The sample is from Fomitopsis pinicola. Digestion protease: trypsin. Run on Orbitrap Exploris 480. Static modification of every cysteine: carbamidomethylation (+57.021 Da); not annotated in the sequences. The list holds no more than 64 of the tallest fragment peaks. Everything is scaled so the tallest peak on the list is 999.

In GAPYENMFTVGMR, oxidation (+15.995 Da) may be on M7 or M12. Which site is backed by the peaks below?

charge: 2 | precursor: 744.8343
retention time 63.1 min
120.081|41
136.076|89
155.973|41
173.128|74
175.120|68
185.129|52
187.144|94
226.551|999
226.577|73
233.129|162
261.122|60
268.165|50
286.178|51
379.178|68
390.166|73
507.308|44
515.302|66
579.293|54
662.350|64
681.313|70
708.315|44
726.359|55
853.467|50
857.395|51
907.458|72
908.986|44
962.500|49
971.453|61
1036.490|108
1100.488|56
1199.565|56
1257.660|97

The modification sits at M12, so the peptide is GAPYENMFTVGM[Oxidation]R. y3+ at 379.178, y5+ at 579.293 and y6+ at 726.359 can be matched with the modification on M12, but not with it on M7.

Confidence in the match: 0.99
Ions assigned: 1036.49: y9-CH4SO+, 136.08: Imm-Y, 175.12: y1+, 379.18: y3+, 971.45: y8+, 1100.49: y9+, 726.36: y6+, 579.29: y5+, 857.40: y7+, 120.08: Imm-F